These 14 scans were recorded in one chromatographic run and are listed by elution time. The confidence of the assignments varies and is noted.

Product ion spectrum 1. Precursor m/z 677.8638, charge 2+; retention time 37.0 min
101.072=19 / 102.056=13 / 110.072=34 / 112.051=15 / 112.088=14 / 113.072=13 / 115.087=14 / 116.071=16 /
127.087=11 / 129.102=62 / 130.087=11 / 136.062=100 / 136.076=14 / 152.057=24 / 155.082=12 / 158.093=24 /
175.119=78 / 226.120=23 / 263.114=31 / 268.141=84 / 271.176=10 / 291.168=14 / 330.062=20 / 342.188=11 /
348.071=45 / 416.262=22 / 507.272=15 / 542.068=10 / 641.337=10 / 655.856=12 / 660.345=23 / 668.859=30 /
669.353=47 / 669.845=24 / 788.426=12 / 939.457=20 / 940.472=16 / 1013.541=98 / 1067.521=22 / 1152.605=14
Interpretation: (+57.02)-QRPQATAEQIR [70%]; else none of these [30%]
Annotated peaks:
mz,ion
101.072,Imm-Q
102.056,Imm-E
112.088,Imm-R-NH3
158.093,a1+
175.119,y1+
271.176,y2-NH3+
342.188,b2+
416.262,y3+
507.272,y9++
668.859,parent-H2O++
669.353,parent-NH3++
788.426,y7+
939.457,b8+
1013.541,y9+
1067.521,b9+
1152.605,y10-NH3+

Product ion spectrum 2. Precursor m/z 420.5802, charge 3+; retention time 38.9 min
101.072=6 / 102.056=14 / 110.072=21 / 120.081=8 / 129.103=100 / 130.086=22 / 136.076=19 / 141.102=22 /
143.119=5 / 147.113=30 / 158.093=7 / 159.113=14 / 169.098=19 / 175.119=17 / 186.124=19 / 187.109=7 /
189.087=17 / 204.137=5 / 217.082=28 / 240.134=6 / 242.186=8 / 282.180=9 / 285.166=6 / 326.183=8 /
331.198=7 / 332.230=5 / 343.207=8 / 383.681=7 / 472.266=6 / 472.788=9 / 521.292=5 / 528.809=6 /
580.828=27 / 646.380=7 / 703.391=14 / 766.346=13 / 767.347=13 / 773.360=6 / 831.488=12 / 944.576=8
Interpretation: VSELKEELK(+57.02)K [70%]; else none of these [30%]
Annotated peaks:
mz,ion
102.056,Imm-E
129.103,y1-H2O+
130.086,y1-NH3+
147.113,y1+
159.113,a2+
169.098,b2-H2O+
187.109,b2+
332.230,y2+
472.788,y7++
528.809,y8-NH3++
580.828,y9++
703.391,y5+
831.488,y6+
944.576,y7+

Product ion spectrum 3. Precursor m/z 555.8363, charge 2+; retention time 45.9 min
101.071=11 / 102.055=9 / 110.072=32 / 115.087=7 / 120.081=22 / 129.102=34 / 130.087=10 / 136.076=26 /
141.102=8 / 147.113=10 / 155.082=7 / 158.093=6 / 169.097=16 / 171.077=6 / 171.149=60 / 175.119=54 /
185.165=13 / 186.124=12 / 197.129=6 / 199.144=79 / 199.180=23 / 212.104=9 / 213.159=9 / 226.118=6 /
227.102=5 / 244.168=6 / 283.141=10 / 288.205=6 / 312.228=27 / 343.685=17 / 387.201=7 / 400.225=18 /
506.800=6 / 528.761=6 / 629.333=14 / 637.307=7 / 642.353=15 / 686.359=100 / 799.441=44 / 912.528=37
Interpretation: VVLIGGK(+57.02)PDR [70%]; else none of these [30%]
Annotated peaks:
mz,ion
158.093,y1-NH3+
171.149,a2+
175.119,y1+
185.165,internal-VL-CO
199.144,b2+
213.159,internal-VL
312.228,b3+
343.685,y6++
387.201,y3+
400.225,y7++
629.333,y5+
686.359,y6+
799.441,y7+
912.528,y8+

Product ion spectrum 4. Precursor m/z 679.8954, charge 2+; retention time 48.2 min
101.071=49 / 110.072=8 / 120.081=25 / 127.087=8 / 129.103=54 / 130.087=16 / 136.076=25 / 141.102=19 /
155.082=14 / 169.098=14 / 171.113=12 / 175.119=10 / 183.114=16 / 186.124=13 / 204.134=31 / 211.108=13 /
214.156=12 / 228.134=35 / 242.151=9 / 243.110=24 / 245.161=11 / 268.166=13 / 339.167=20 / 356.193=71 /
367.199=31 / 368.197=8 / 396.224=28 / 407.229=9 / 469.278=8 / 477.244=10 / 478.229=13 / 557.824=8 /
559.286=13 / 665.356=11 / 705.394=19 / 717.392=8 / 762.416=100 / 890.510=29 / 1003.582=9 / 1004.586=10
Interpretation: unassigned

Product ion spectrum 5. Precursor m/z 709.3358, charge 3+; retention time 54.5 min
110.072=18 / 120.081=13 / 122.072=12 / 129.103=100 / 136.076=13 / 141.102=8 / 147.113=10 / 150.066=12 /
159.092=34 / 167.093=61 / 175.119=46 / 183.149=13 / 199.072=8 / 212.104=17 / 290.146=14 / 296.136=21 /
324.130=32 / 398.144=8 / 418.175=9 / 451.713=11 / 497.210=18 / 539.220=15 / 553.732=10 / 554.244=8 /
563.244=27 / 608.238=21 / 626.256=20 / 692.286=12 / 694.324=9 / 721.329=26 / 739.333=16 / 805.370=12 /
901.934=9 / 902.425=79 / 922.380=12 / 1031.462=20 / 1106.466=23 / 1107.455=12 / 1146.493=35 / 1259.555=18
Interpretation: (+57.02)-HESGASIKIDEPLEGSEDR [45%]; else H(+57.02)ESGASIKIDEPLEGSEDR [20%]; else HE(+57.02)SGASIKIDEPLEGSEDR [5%]; else none of these [30%]
Positional isomers that this scan does not fully resolve.
Annotated peaks, assuming the first:
mz,ion
110.072,Imm-H
167.093,a1+
175.119,y1+
290.146,y2+
296.136,a2+
324.130,b2+
451.713,y8++
539.220,b5+
563.244,y5+
608.238,b6-H2O+
626.256,b6+
692.286,y6+
721.329,b7-H2O+
739.333,b7+
805.370,y7+
901.934,y17++
902.425,y8+
1031.462,y9+
1146.493,y10+
1259.555,y11+

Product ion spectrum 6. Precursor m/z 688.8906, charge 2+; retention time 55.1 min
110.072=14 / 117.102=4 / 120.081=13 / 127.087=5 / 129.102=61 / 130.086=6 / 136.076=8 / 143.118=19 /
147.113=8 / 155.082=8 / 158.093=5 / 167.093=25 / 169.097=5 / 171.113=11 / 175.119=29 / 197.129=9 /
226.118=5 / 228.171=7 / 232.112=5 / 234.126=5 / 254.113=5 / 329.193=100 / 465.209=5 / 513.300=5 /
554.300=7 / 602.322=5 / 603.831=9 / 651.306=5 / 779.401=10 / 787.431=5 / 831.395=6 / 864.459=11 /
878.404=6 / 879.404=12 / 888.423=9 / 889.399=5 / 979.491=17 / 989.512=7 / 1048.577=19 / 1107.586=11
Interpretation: GIVKDIIH(+57.02)DPGR [60%]; else GIVKDIIHD(+57.02)PGR [10%]; else none of these [30%]
Positional isomers that this scan does not fully resolve.
Annotated peaks, assuming the first:
mz,ion
110.072,Imm-H
127.087,internal-PG-CO
143.118,a2+
155.082,internal-PG
158.093,y1-NH3+
171.113,b2+
175.119,y1+
228.171,internal-VK
329.193,y3+
513.300,b5+
554.300,y9++
603.831,y10++
864.459,y7+
979.491,y8+
1048.577,b9+
1107.586,y9+

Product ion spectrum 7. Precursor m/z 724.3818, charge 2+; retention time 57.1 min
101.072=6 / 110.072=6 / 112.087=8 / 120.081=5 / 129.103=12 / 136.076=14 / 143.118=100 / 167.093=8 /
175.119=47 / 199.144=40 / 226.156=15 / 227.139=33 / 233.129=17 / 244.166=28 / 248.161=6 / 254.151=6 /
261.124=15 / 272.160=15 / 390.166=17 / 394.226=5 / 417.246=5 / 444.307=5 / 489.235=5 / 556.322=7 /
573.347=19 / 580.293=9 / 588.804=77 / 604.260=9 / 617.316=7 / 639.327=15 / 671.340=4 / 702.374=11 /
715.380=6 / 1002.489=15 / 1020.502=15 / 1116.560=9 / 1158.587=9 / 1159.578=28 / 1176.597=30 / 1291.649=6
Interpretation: (+57.02)-LTPYEVDELRR [90%]
Modifications: carbamidomethylation on the N-terminus
Chemical formula: C63H102N18O21
Precursor mass error: +1.6 ppm
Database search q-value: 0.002
Organism: Homo sapiens
Annotated peaks:
mz,ion
112.087,Imm-R-NH3
136.076,Imm-Y
143.118,a1+
175.119,y1+
233.129,internal-PY-CO
244.166,a2+
254.151,b2-H2O+
261.124,internal-PY
272.160,b2+
390.166,internal-PYE
394.226,y6++
444.307,y3+
489.235,internal-PYEV
556.322,y4-NH3+
573.347,y4+
580.293,y9-NH3++
588.804,y9++
604.260,internal-PYEVD
639.327,y10++
671.340,y5-NH3+
715.380,parent-H2O++
1158.587,y9-H2O+
1159.578,y9-NH3+
1176.597,y9+

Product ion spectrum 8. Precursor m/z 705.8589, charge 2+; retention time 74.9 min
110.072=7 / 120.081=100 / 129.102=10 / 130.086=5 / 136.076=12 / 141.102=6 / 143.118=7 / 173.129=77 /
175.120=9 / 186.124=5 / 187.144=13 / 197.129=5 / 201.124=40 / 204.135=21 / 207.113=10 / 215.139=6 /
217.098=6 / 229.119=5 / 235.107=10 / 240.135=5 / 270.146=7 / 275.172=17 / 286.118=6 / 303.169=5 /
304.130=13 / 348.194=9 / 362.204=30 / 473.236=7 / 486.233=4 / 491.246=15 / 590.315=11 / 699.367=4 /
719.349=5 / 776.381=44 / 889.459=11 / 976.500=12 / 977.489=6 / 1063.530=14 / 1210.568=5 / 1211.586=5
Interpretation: no reliable match

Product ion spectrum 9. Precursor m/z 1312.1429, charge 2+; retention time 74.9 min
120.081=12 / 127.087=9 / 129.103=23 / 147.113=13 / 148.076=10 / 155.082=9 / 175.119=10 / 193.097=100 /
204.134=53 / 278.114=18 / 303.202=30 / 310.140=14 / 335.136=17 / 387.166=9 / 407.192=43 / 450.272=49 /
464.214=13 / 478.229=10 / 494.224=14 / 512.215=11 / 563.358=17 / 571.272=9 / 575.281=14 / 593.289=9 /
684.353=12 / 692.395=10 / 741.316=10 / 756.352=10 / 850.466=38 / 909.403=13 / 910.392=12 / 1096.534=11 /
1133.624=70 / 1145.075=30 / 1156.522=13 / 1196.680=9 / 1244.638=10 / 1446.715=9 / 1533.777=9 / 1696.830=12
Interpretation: (+57.02)-YGGPPPDSVYSGQQPSVGTEIFVGK [55%]; else none of these [45%]
Annotated peaks:
mz,ion
120.081,Imm-F
127.087,internal-GP-CO
129.103,y1-H2O+
147.113,y1+
155.082,internal-GP
193.097,a1+
204.134,y2+
278.114,b2+
303.202,y3+
310.140,internal-PPD
335.136,b3+
407.192,internal-PPPD
450.272,y4+
494.224,internal-PPPDS
563.358,y5+
571.272,internal-PSVGTE
593.289,internal-PPPDSV
692.395,y6+
741.316,b7+
850.466,y8+
909.403,b9-H2O+
1096.534,y21++
1133.624,y11+
1145.075,y22++
1244.638,y12-NH3+
1533.777,y15+

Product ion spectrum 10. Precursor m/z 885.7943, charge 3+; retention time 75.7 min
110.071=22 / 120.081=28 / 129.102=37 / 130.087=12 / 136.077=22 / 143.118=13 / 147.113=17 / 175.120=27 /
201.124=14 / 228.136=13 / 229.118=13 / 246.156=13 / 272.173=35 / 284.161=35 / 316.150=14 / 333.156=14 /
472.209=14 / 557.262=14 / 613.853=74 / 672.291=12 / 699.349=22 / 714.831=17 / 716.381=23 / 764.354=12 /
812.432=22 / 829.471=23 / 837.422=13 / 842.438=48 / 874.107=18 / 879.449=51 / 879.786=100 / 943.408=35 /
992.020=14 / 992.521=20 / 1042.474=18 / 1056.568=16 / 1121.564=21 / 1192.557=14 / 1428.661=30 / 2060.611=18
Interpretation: EQREEAAEVASLDVANIISGSGRPR as its M+1 isotope [90%]
Modifications: none
Chemical formula: C109H184N36O41
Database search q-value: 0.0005
Organism: Homo sapiens
Annotated peaks:
mz,ion
175.120,y1+
201.124,internal-SL
228.136,internal-NI
229.118,internal-EV
272.173,y2+
316.150,internal-SLD
472.209,b8++
557.262,b10++
613.853,y12++
672.291,b5+
699.349,y7-NH3+
714.831,b13++
716.381,y7+
764.354,b14++
812.432,y8-NH3+
829.471,y8+
842.438,y24+++
879.449,parent-H2O+++
879.786,parent-NH3+++
943.408,b8+
992.020,y20++
992.521,y20++ M+1
1042.474,b9+
1056.568,y21++
1428.661,b13+

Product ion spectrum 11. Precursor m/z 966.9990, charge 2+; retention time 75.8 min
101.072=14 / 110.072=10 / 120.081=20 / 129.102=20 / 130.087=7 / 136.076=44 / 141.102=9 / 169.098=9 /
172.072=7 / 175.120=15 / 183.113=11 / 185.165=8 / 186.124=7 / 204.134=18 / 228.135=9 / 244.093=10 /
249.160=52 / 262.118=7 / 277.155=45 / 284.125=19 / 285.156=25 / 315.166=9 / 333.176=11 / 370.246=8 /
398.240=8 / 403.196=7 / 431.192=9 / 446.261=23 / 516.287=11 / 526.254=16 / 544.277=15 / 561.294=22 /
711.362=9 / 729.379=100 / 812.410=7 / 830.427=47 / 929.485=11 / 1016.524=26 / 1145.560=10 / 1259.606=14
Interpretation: LYIGNLNESVTPADLEK(+57.02) [45%]; else LYIGNLNESVTPADLE(+57.02)K [30%]; else none of these [25%]
Positional isomers that this scan does not fully resolve.
Annotated peaks, assuming the first:
mz,ion
136.076,Imm-Y
141.102,internal-PA-CO
169.098,internal-PA
172.072,internal-GN
186.124,y1-H2O+
204.134,y1+
228.135,internal-NL
244.093,internal-NE
249.160,a2+
277.155,b2+
284.125,internal-PAD
285.156,internal-IGN
315.166,y2-H2O+
333.176,y2+
398.240,internal-IGNL
446.261,y3+
544.277,b5-NH3+
561.294,b5+
711.362,y6-H2O+
729.379,y6+
812.410,y7-H2O+
830.427,y7+
929.485,y8+
1016.524,y9+
1145.560,y10+
1259.606,y11+

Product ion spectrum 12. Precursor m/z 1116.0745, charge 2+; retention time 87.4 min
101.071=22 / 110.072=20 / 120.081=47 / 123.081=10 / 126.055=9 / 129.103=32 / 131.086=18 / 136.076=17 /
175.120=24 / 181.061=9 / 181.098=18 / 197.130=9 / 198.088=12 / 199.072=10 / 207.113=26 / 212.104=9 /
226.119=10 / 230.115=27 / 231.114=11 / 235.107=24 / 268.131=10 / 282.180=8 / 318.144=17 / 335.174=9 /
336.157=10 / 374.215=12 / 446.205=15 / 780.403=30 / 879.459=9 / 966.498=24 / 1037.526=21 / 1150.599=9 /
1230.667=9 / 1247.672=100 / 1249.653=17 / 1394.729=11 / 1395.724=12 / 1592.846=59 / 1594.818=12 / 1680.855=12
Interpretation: SFTQSSPTFPLASVGTTFAQR as its M+1 isotope [99%]
Modifications: none
Chemical formula: C100H152N26O32
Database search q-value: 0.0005
Organism: Homo sapiens
Annotated peaks:
mz,ion
101.071,Imm-Q
120.081,Imm-F
175.120,y1+
207.113,a2+
212.104,internal-TQ-H2O
230.115,internal-TQ
235.107,b2+
282.180,internal-PLA
318.144,b3-H2O+
336.157,b3+
374.215,y3+
446.205,b4-H2O+
780.403,y7+
879.459,y8+
966.498,y9+
1037.526,y10+
1150.599,y11+
1230.667,y12-NH3+
1247.672,y12+
1394.729,y13+
1395.724,y13+ M+1
1592.846,y15+

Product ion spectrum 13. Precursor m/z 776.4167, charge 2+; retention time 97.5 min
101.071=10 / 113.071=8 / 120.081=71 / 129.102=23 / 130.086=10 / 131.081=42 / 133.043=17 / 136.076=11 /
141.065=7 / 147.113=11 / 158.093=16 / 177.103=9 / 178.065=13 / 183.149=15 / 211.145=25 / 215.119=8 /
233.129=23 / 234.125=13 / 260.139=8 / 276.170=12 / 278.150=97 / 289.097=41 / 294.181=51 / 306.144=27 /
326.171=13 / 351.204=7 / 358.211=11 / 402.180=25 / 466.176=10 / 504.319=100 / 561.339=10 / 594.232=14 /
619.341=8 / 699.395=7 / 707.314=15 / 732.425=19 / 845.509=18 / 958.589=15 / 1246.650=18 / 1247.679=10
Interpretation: (+57.02)-TFC(+57.02)QLILDPIFK [75%]; else none of these [25%]
Annotated peaks:
mz,ion
101.071,Imm-Q
120.081,Imm-F
129.102,y1-H2O+
130.086,y1-NH3+
131.081,a1+
133.043,Imm-C(cam)
147.113,y1+
183.149,internal-PI-CO
211.145,internal-PI
276.170,y2-H2O+
278.150,a2+
289.097,internal-C(+57.02)Q
294.181,y2+
306.144,b2+
326.171,internal-LDP
358.211,internal-PIF
402.180,internal-C(+57.02)QL
466.176,b3+
504.319,y4+
594.232,b4+
619.341,y5+
707.314,b5+
732.425,y6+
845.509,y7+
958.589,y8+

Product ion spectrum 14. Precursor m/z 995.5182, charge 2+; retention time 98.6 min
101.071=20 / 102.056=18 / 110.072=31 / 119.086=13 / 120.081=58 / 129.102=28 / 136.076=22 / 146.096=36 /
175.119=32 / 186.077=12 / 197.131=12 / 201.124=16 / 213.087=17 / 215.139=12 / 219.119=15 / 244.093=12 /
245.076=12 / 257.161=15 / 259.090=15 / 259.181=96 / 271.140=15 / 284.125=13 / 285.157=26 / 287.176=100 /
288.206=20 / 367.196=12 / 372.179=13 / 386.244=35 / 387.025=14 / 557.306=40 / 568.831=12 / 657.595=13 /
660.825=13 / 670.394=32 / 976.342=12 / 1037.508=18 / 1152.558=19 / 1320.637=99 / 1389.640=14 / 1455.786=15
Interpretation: (+26.02)-LFVGNLPADITEDEFKR [40%]; else none of these [60%]
Annotated peaks:
mz,ion
102.056,Imm-E
120.081,Imm-F
175.119,y1+
215.139,internal-IT
245.076,internal-ED
259.181,a2+
271.140,internal-VGN
284.125,internal-PAD
285.157,internal-GNL
287.176,b2+
386.244,b3+
557.306,b5+
660.825,y11++
670.394,b6+
1152.558,y9+
1320.637,y11+

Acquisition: Organisms in this study: Escherichia coli and Homo sapiens. Recorded for this sample: strain: HEK-293; material: cells; method: Q Exactive, data-dependent HCD, unlabeled. Digestion was done with trypsin. Which fragmentation method? HCD.